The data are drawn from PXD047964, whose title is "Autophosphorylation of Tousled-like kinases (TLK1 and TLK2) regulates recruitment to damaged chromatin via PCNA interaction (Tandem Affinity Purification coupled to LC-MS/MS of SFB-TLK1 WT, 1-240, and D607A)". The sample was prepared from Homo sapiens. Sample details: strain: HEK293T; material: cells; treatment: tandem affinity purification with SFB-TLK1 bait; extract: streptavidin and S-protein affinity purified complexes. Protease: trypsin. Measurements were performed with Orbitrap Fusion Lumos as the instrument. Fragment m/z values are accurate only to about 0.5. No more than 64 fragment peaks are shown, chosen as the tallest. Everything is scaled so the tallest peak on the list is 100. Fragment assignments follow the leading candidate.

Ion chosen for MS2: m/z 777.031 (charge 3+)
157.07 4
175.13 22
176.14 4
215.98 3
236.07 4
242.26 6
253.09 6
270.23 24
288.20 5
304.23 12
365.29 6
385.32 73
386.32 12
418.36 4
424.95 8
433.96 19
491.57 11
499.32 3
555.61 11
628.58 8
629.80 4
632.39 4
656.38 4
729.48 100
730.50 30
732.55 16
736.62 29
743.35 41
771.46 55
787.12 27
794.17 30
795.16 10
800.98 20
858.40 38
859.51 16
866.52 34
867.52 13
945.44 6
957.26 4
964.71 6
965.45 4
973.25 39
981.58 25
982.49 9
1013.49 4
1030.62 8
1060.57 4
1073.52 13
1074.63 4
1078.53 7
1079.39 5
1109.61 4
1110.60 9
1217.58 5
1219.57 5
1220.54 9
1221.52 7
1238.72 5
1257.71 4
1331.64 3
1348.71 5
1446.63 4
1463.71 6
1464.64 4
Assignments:
ion	m/z
y1	175.13
y2	304.23
y3	418.36
y5	632.39
y6	729.48
y6++	365.29
y7	866.52
y7++	433.96
y8	981.58
y9	1109.61
y9++	555.61
y12++	736.62
y13++	794.17
y16++	973.25
y17++	1030.62
b2	270.23
b3	385.32
b4	499.32
b6	743.35
b7	858.40
b8	945.44
b9	1073.52
b10	1220.54
b11	1348.71
b12	1463.71
b12++	732.55
b13++	800.98
b17++	1013.49
y1-H2O	157.07
y10-H2O	1238.72
b11-NH3	1331.64
b12-NH3	1446.63
a2	242.26
y12+++ or y8++	491.57
precursor-H2O+++	771.46
b3 isotope	386.32
y6 isotope	730.50
b7 isotope	859.51
y7 isotope	867.52
y8 isotope	982.49
b9 isotope	1074.63
b10 isotope	1221.52
b12 isotope	1464.64
Best match: RIN[+0.9840]NEDN[+0.9840]SQFKDHPTLNER
Confidence: fairly confident
Other possibilities: RINN[+0.9840]EDN[+0.9840]SQFKDHPTLNER (doubtful)
PTMs: deamidation on N3 and deamidation on N7
Formula: C96H149N31O37
Protein: Serine/threonine-protein kinase tousled-like 1 (TLK1, Q9UKI8)
Position in protein: 437-455
Neutral mass: 2328.071 Da